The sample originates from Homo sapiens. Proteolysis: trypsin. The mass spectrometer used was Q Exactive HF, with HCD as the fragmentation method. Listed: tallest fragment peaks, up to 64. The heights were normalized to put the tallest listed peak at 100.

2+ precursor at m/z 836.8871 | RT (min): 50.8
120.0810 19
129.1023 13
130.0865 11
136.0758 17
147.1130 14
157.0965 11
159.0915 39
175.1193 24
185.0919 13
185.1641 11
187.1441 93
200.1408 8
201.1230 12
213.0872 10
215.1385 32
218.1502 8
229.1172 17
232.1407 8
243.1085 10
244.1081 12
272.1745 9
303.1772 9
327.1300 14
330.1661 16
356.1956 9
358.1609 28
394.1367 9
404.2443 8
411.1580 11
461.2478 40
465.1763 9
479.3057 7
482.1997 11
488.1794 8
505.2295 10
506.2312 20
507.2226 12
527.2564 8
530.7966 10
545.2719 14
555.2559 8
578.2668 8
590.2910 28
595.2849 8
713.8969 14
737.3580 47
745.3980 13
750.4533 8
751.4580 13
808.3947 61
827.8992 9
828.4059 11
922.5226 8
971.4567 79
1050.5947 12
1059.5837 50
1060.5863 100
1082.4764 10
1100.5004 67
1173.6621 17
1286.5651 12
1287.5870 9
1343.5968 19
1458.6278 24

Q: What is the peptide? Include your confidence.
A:
#1 TLDGWEYAFEGTAGR, near certain

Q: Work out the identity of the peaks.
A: immonium F at 120.0810, immonium Y at 136.0758, immonium W at 159.0915, y1 at 175.1193, a2 at 187.1441, internal LD-CO at 201.1230, b2 at 215.1385, internal LD at 229.1172, y2 at 232.1407, internal GW at 244.1081, y3 at 303.1772, b3 at 330.1661, y5 at 461.2478, internal DGWE at 488.1794, b5-H2O at 555.2559, y6 at 590.2910, y7 at 737.3580, y8 at 808.3947, y9 at 971.4567, y10 at 1100.5004, y12 at 1343.5968, y13 at 1458.6278

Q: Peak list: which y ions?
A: y1, y2, y3, y5, y6, y7, y8, y9, y10, y12 and y13.